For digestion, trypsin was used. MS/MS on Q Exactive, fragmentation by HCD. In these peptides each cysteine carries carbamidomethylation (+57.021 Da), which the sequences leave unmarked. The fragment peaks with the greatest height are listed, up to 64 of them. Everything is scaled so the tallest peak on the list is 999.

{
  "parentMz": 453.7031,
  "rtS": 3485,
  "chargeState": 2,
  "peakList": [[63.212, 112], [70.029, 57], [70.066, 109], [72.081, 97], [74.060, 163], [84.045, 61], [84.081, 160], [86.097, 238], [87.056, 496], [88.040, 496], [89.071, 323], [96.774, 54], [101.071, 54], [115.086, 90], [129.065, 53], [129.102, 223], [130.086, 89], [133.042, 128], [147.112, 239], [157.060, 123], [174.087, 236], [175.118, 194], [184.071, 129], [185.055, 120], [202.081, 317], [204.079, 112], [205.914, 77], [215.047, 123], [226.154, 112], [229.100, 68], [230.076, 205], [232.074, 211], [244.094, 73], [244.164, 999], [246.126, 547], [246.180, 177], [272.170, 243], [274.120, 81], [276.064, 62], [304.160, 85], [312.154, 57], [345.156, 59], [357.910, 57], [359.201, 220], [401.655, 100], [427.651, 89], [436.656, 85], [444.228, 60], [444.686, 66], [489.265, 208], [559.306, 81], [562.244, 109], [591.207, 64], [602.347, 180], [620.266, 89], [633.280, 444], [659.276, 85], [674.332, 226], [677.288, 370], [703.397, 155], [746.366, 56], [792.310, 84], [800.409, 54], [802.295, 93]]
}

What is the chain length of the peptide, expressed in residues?
7 residues long.

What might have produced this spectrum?
CLAEEER, 99%

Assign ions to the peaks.
84.045: imm E-H2O, 86.097: imm L/I, 133.042: a1, 175.118: y1, 246.126: a2, 274.120: b2, 304.160: y2, 345.156: b3, 562.244: y4, 633.280: y5, 746.366: y6

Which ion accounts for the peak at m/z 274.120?
m/z 274.120 represents b2, namely the first 2 residues (CL), charge 1+.

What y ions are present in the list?
y1, y2, y4, y5 and y6.

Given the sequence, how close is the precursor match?
Error +0.4 ppm vs. calculated m/z 453.7029.